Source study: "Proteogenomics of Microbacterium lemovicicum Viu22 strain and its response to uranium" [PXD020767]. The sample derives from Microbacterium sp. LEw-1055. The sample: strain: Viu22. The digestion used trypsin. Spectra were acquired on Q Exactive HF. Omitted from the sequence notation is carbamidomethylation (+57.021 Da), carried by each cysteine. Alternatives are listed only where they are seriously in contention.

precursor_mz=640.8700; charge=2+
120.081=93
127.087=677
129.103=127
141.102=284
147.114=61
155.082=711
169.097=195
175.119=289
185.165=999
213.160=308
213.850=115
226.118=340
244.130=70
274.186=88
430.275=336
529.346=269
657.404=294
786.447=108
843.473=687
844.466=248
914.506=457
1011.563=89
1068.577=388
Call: LVGPAGEQVGVVR, probability 0.99
PTMs: none
Calculated mass: 1279.7248 Da
Mass error: +0.5 ppm
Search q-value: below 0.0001
Peak annotations:
120.081=93 "unknown"
127.087=677 "GP-CO internal"
129.103=127 "unknown"
141.102=284 "PA-CO internal"
147.114=61 "unknown"
155.082=711 "GP internal"
169.097=195 "PA internal"
175.119=289 "y1"
185.165=999 "a2"
213.160=308 "b2"
213.850=115 "unknown"
226.118=340 "GPA internal"
244.130=70 "unknown"
274.186=88 "y2"
430.275=336 "y4"
529.346=269 "y5"
657.404=294 "y6"
786.447=108 "y7"
843.473=687 "y8"
844.466=248 "unknown"
914.506=457 "y9"
1011.563=89 "y10"
1068.577=388 "y11"